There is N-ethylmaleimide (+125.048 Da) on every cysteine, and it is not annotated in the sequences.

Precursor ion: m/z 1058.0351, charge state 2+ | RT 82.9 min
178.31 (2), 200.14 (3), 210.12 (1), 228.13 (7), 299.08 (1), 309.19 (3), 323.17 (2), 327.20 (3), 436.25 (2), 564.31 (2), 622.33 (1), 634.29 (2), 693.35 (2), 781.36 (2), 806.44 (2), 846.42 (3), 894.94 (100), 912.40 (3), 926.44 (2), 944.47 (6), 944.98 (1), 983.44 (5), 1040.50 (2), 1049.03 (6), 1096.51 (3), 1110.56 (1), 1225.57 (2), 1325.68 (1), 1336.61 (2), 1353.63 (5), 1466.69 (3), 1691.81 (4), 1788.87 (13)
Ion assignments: 200.14 [a2], 210.12 [b2-H2O], 228.13 [b2], 309.19 [b3-H2O], 323.17 [int. PPQ], 327.20 [b3], 436.25 [int. PPQL], 564.31 [int. PPQLQ], 634.29 [y8], 693.35 [int. PPQLQE], 781.36 [y9], 846.42 [y17^2], 894.94 [y18^2], 912.40 [y10], 944.47 [y19^2], 983.44 [y11], 1049.03 [p-H2O^2], 1096.51 [y12], 1225.57 [y13], 1336.61 [y14-NH3], 1353.63 [y14], 1466.69 [y15], 1691.81 [y17], 1788.87 [y18]
Interpretation: QVVPPQLQEIAMFSSGGGGGR, firm, 99%
Modified residues: none
Elemental formula: C91H147N27O29S
Mass error: -1.1 ppm
Precursor neutral mass: 2114.056 Da

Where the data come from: Species in the dataset: Yarrowia lipolytica and Rhodotorula toruloides. Sample details: strain: IFO0880; material: cells; method: label-free data-dependent acquisition, Orbitrap Fusion Lumos. The peptides come from proteins digested with trypsin. Acquired with HCD fragmentation.